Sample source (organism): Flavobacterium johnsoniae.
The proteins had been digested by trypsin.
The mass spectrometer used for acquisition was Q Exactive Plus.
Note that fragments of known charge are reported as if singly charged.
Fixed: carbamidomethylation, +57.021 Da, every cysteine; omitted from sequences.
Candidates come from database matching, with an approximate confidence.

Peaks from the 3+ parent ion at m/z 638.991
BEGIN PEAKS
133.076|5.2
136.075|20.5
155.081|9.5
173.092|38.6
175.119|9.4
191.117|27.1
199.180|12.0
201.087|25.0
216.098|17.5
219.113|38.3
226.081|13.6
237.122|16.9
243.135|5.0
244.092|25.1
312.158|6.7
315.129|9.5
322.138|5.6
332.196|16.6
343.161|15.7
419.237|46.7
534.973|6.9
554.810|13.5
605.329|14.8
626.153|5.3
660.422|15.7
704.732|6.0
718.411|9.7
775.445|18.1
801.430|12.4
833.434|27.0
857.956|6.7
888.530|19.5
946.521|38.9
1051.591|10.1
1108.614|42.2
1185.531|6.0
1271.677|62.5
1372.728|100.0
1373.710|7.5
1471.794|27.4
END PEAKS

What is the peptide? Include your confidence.
- AENEVTYGYLDKIPFR: 99%

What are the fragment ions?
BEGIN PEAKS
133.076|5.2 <none>
136.075|20.5 <imm Y>
155.081|9.5 <none>
173.092|38.6 <a2>
175.119|9.4 <y1>
191.117|27.1 <none>
199.180|12.0 <none>
201.087|25.0 <b2>
216.098|17.5 <int(EN-28)>
219.113|38.3 <none>
226.081|13.6 <int(EN-18)>
237.122|16.9 <none>
243.135|5.0 <none>
244.092|25.1 <int(EN)>
312.158|6.7 <none>
315.129|9.5 <b3>
322.138|5.6 <int(TYG)>
332.196|16.6 <none>
343.161|15.7 <int(NEV)>
419.237|46.7 <y3>
534.973|6.9 <none>
554.810|13.5 <y9^2+>
605.329|14.8 <none>
626.153|5.3 <none>
660.422|15.7 <y5>
704.732|6.0 <none>
718.411|9.7 <none>
775.445|18.1 <y6>
801.430|12.4 <none>
833.434|27.0 <none>
857.956|6.7 <none>
888.530|19.5 <y7>
946.521|38.9 <none>
1051.591|10.1 <y8>
1108.614|42.2 <y9>
1185.531|6.0 <none>
1271.677|62.5 <y10>
1372.728|100.0 <y11>
1373.710|7.5 <none>
1471.794|27.4 <y12>
END PEAKS

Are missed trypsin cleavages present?
1 in total, after K12.

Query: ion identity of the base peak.
m/z 1372.728, ion y11, the last 11 residues (TYGYLDKIPFR), charge 1+.

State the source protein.
prolyl oligopeptidase (SAMN05444388_101632, A0A1M5GZK3), residues 60 to 75.